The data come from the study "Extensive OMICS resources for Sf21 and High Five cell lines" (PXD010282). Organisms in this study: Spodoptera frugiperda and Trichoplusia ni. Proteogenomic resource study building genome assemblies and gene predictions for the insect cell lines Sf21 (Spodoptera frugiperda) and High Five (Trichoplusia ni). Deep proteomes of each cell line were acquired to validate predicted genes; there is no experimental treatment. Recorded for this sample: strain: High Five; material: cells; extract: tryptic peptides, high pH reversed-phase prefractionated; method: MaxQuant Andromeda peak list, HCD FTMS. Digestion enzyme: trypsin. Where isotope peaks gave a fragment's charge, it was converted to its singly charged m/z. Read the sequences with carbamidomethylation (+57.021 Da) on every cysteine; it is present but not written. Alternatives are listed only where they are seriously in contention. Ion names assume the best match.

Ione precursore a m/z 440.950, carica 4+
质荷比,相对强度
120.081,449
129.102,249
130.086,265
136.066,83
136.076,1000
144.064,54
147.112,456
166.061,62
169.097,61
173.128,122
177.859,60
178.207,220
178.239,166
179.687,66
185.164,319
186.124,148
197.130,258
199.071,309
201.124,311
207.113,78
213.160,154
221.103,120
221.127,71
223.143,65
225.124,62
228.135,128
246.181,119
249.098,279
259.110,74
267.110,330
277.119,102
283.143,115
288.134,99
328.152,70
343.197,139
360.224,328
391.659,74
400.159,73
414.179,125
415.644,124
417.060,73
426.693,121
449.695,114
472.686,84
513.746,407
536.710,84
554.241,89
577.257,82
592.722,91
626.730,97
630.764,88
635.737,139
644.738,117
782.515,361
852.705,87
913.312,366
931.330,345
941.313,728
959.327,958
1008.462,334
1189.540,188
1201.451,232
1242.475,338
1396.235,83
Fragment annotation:
136.076	immonium Y
959.327	b8
941.313	b8-H2O
147.112	y1
120.081	immonium F
513.746	y9^2
931.330	a8
1008.462	y9-H2O
267.110	b2
360.224	y3
201.124	internal-SI
249.098	b2-H2O
130.086	y1-NH3
129.102	y1-H2O
1201.451	b10
1189.540	y10
635.737	b11-H2O^2
343.197	y3-NH3
228.135	internal-IN
414.179	b3
173.128	internal-SI-CO
246.181	y2
644.738	b11^2
554.241	b5-H2O
536.710	b9^2
Rank 1: EHFSAYGEIESINVK and a calcium ion in place of two protons (+37.947 Da), position not fixed by the fragments (90%)